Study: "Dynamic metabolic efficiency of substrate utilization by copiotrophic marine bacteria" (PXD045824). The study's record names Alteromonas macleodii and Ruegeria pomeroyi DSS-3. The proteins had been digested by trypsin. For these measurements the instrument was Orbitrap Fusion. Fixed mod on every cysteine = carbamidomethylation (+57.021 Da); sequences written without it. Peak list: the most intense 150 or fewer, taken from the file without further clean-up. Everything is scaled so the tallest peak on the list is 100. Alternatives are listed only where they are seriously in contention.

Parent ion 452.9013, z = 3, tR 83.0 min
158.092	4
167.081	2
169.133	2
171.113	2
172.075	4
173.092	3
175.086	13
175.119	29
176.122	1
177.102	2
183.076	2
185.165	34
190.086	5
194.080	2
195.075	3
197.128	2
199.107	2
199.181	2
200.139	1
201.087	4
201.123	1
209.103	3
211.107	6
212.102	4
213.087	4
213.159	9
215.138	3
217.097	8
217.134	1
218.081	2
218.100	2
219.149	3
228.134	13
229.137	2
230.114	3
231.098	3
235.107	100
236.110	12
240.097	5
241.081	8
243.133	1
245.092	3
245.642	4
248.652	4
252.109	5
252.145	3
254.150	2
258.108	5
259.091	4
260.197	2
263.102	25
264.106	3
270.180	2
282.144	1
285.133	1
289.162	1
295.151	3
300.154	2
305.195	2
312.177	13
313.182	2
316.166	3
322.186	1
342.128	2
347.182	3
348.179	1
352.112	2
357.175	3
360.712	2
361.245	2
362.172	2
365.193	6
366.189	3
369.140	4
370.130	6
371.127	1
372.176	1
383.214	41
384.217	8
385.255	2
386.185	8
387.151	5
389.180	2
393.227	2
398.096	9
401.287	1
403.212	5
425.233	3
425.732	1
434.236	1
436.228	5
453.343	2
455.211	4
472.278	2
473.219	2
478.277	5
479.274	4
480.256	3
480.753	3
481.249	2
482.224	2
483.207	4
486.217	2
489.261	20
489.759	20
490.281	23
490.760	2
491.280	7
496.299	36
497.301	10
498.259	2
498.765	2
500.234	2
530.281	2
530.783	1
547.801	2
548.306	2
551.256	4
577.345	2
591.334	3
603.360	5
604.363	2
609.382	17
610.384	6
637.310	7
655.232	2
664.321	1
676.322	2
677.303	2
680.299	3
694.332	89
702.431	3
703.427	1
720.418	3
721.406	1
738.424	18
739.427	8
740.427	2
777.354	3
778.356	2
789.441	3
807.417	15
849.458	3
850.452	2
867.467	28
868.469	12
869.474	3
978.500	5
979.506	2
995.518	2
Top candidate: DFVQEEIIAHR
Certainty: near certain, 99%
Could also be: -
Chemical formula: C60H93N17O19
Explained intensity: 56%
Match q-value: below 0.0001
Measured neutral mass: 1355.682 Da
Residues whose order the peaks leave open: D1-F2
Labelled peaks: 175.119 y1 | 312.177 y2 | 383.214 y3 | 496.299 y4 | 248.652 y4^2 | 609.382 y5 | 305.195 y5^2 | 738.424 y6 | 867.467 y7 | 434.236 y7^2 | 995.518 y8 | 547.801 y9^2 | 263.102 b2 | 362.172 b3 | 158.092 y1-NH3 | 295.151 y2-NH3 | 366.189 y3-NH3 | 479.274 y4-NH3 | 720.418 y6-H2O | 360.712 y6-H2O^2 | 849.458 y7-H2O | 425.233 y7-H2O^2 | 978.500 y8-NH3 | 489.261 y8-H2O^2 | 245.092 b2-H2O | 235.107 a2 | 200.139 internal-VQ-CO | 209.103 internal-AH | 215.138 internal-EI-CO | 228.134 internal-VQ | 230.114 internal-QE-CO | 231.098 internal-EE-CO | 240.097 internal-QE-H2O | 241.081 internal-EE-H2O | 243.133 internal-EI | 258.108 internal-QE | 259.091 internal-EE | 322.186 internal-IAH | 357.175 internal-VQE | 369.140 internal-QEE-H2O | 372.176 internal-EEI | 387.151 internal-QEE | 486.217 internal-VQEE | 500.234 internal-QEEI | 176.122 y1 isotope | 229.137 internal-VQ isotope | 236.110 a2 isotope | 264.106 b2 isotope | 313.182 y2 isotope | 384.217 y3 isotope | 425.732 y7-H2O^2 isotope | 489.759 y8-H2O^2 isotope | 497.301 y4 isotope | 548.306 y9^2 isotope | 610.384 y5 isotope | 739.427 y6 isotope | 740.427 y6 2nd isotope | 868.469 y7 isotope | 869.474 y7 2nd isotope | 979.506 y8-NH3 isotope
Further peaks fit a co-eluting peptide: EAVLPFAR [z=2] - 201.087 b2 | 300.154 b3 | 393.227 y3 | 603.360 y5 | 702.431 y6